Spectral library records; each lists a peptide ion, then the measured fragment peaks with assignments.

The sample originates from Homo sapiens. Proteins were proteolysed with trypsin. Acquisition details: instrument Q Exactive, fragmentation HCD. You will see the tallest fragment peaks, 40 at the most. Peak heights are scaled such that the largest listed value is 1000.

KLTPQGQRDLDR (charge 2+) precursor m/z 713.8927
129.102=246
139.182=42
143.118=61
171.112=46
175.119=1000 (y1)
178.466=86
178.476=96
178.538=72
242.186=55 (b2)
343.233=105 (b3)
403.230=360 (y3)
518.257=51 (y4)
534.264=53 (y9-NH3^2)
542.778=197 (y9^2)
584.791=41 (y10-NH3^2)
593.301=132 (y10^2)
626.834=44 (b11^2)
628.274=66
649.842=58 (y11^2)
663.787=122
683.368=64
683.872=111
691.878=227
695.384=103
696.372=193
704.885=655 (parent-H2O^2)
705.380=736 (parent-NH3^2)
708.690=44
719.143=63
809.366=51
910.434=55
1024.552=385 (b9)
1066.537=44 (y9-H2O)
1067.522=180 (y9-NH3)
1084.543=54 (y9)
1168.570=87 (y10-NH3)
1235.643=49 (b11-NH3)
1252.662=900 (b11)
1255.531=58
1270.673=75
Certainty: confident

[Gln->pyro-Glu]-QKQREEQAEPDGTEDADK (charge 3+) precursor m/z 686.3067
101.071=43 (immonium Q)
102.055=87 (immonium E)
129.102=69 (y1-H2O)
147.113=43 (y1)
213.087=49 (internal PD)
333.176=68 (y3)
400.206=73
435.725=45
447.208=79 (b7-NH3^2)
448.203=66 (y4)
455.722=95 (b7^2)
465.194=45 (y9-H2O^2)
468.731=46
474.200=375 (y9^2)
477.243=108
482.235=68 (b8-H2O^2)
482.729=60 (b8-NH3^2)
491.240=114 (b8^2)
533.253=57
541.764=93
546.756=57 (b9-H2O^2)
547.250=61 (b9-NH3^2)
555.761=155 (b9^2)
577.246=50 (y5)
615.225=78 (internal PDGTED)
735.314=257 (y7)
782.377=107 (b6)
801.287=117
850.341=193 (y8)
910.437=92 (b7)
929.383=74 (y9-H2O)
947.393=1000 (y9)
953.479=52 (a8)
981.473=109 (b8)
982.464=63
1058.423=63 (y10-H2O)
1076.435=50 (y10)
1082.519=93 (a9)
1110.516=437 (b9)
1147.475=50 (y11)
Certainty: confident

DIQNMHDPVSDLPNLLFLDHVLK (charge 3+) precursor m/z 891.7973
110.071=208 (immonium H)
120.081=221 (immonium F)
129.102=228 (y1-H2O)
136.076=172
147.113=170 (y1)
184.108=144 (internal PN-CO)
201.123=582 (a2)
212.103=985 (internal PN)
229.118=189 (b2)
237.135=129 (internal HV)
253.093=182 (internal HD)
260.197=145 (y2)
325.187=528 (internal LPN)
465.245=130 (internal LDHV)
496.324=410 (y4)
511.739=145
602.259=127 (b5)
611.350=261 (y5)
612.308=186
626.765=152 (b11^2)
654.887=278 (y11^2)
655.388=362 (y11^2 13C)
724.434=372 (y6)
725.385=228
739.318=210 (b6)
838.482=127
845.897=128
854.345=811 (b7)
871.502=1000 (y7)
950.510=170
984.586=702 (y8)
1049.578=177
1050.465=273 (b9)
1097.671=241 (y9)
1211.715=248 (y10)
1212.719=250 (y10 13C)
1252.524=981 (b11)
1308.766=692 (y11)
1309.769=782 (y11 13C)
1365.610=744 (b12)
Certainty: confident

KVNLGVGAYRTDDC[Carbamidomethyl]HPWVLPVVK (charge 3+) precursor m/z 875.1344
129.102=1000 (y1-H2O)
130.086=138 (y1-NH3)
147.113=281 (y1)
197.128=139 (internal PV)
228.171=124 (b2)
246.181=303 (y2)
296.197=116 (internal PVV)
383.207=115 (internal PWV)
442.302=750 (y4)
469.296=116 (y8^2)
555.385=190 (y5)
647.983=147
657.315=168
675.285=150
690.337=243
695.359=130 (b13^2)
728.032=245
793.400=114
829.905=203
843.903=476 (b15^2)
869.458=176 (parent-NH3^3)
937.585=405 (y8)
971.466=134
985.469=202 (b17^2)
1007.003=202 (y17^2)
1021.008=143
1035.003=371 (b18^2)
1085.048=404 (y19^2)
1091.544=536 (b19^2)
1141.591=137 (y20^2)
1177.513=131
1178.512=199
1189.606=218 (b21^2)
1198.610=404 (y21^2)
1234.676=114 (y10)
1248.147=172 (y22^2)
1290.597=112
1291.598=201
1389.714=140 (b13)
1686.800=132 (b15)
Certainty: confident

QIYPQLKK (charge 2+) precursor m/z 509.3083
101.071=109 (a1)
110.071=85
115.087=48
120.081=56
129.066=112
129.102=569 (y1-H2O)
130.086=142 (y1-NH3)
136.076=1000 (immonium Y)
147.113=232 (y1)
175.119=67
196.144=253
197.128=274
214.155=406 (a2)
224.139=161 (b2-H2O)
226.118=222 (internal PQ)
237.123=110
242.150=124 (b2)
242.186=80 (internal LK)
275.207=158 (y2)
307.205=177 (y5^2)
339.202=186 (internal PQL)
387.202=117 (b3-H2O)
388.291=117 (y3)
388.736=83 (y6^2)
389.182=67 (internal YPQ)
467.298=95 (internal PQLK)
500.302=372 (parent-H2O^2)
502.266=76 (b4)
516.350=64 (y4)
542.802=49
612.313=146 (b5-H2O)
613.402=831 (y5)
630.359=68
692.320=47
697.399=48
725.394=126 (b6-H2O)
754.271=86
758.453=65
776.465=477 (y6)
853.493=60 (b7-H2O)
Certainty: confident